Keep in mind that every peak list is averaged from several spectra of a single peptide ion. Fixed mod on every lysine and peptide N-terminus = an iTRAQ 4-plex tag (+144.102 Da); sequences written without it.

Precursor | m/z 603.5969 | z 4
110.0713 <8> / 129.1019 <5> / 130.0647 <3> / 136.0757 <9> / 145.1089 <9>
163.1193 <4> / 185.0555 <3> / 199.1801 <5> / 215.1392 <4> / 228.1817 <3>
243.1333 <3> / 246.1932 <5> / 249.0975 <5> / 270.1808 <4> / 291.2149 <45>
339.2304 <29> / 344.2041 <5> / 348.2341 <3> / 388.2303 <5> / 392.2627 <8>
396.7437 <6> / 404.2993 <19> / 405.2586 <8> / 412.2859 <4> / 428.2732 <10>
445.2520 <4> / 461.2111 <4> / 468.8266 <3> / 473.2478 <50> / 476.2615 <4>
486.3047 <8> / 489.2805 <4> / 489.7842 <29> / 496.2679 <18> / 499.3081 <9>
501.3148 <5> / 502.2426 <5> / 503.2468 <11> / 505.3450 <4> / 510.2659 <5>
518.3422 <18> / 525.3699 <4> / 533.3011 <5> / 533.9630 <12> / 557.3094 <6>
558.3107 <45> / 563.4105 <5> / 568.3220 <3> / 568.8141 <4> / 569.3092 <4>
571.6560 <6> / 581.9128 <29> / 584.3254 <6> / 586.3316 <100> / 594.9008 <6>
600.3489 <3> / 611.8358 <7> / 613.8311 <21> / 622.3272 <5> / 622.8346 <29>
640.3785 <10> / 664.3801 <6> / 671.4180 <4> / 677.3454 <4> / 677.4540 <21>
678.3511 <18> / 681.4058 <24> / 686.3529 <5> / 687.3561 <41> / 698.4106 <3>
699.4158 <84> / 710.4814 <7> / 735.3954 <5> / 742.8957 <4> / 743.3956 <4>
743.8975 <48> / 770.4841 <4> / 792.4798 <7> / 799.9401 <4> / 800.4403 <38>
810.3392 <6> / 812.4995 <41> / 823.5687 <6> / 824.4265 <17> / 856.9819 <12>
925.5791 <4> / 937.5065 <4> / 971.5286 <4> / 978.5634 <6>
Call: AQELLLILEEHWDKNK
Conf.: 0.99
Modifications: only the fixed ones; Elemental formula: C102[13C]9H179N26[15N]3O30; Monoisotopic mass: 2410.3586 Da; Intensity explained: 70%; Order taken from the database: A1-Q2
Ion assignments: 586.33 -> b(4) | 699.42 -> b(5) | 473.25 -> b(3) | 743.90 -> y(9) 2+ | 558.31 -> y(6) 2+ | 291.21 -> y(1) | 687.36 -> y(8) 2+ | 812.50 -> b(6) | 800.44 -> y(10) 2+ | 339.23 -> y(3) 2+ | 489.78 -> y(5) 2+ | 622.83 -> y(7) 2+ | 681.41 -> b(5)-H2O | 677.45 -> y(3) | 613.83 -> y(7)-H2O 2+ | 678.35 -> y(8)-H2O 2+ | 496.27 -> y(9) 3+ | 533.96 -> y(10) 3+ | 856.98 -> y(11) 2+ | 145.11 -> cleaved tag | 110.07 -> immonium H | 405.26 -> y(2) | 792.48 -> y(4) | 978.56 -> y(5) | 396.74 -> y(4) 2+ | 571.66 -> y(11) 3+ | 344.20 -> b(2) | 388.23 -> y(2)-NH3 | 671.42 -> a(5) | 925.58 -> b(7) | 445.25 -> a(3) | 569.31 -> b(4)-NH3 | 215.14 -> int EL-CO | 568.32 -> b(4)-H2O | 243.13 -> int EL

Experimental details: The sample originates from Plasmodium falciparum. Fragmented using HCD.